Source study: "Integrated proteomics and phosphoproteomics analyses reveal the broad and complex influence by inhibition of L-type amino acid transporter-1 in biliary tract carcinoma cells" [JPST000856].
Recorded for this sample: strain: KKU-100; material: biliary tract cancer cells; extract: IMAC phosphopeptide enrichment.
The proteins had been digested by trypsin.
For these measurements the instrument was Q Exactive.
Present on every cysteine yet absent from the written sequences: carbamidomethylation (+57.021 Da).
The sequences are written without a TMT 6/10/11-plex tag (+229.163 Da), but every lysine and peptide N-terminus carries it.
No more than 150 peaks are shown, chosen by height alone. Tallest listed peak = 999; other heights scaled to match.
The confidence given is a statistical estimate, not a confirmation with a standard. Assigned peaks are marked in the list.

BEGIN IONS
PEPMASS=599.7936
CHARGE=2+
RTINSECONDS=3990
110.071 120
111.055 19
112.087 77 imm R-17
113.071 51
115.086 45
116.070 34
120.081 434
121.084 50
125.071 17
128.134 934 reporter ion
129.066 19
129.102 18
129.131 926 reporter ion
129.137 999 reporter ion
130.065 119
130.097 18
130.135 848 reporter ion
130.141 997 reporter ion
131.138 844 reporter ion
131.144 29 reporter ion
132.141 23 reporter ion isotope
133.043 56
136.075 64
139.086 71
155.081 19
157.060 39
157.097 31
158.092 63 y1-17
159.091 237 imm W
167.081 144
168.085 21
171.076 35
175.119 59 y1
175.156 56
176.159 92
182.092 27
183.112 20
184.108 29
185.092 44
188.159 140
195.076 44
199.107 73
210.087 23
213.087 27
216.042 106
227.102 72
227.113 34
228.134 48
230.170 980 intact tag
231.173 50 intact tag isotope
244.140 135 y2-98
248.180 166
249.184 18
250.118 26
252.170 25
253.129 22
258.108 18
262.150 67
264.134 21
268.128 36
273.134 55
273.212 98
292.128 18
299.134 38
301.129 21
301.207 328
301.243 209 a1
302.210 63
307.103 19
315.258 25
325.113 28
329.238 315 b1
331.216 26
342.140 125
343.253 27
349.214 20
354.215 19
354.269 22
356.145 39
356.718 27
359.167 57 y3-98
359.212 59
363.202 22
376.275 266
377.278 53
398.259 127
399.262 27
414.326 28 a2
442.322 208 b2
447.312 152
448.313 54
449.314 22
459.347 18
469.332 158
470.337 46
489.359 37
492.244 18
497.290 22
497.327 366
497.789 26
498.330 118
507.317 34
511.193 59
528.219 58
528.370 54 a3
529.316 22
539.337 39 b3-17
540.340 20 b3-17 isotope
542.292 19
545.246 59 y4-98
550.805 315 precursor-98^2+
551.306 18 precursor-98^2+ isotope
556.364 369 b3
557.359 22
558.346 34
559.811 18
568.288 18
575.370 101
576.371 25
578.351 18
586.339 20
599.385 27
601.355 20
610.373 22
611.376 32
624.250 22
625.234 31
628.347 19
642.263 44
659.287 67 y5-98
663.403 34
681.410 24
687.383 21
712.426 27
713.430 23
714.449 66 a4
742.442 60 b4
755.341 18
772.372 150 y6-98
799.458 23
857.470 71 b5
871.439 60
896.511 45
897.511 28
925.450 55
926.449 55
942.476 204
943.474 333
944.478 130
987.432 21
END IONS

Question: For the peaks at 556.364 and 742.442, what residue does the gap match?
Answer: Gap 186.078: tryptophan (W), residue mass 186.079.

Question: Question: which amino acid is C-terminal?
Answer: It is arginine (R).

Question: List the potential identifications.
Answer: VLNWDS(ph)R, probability 99%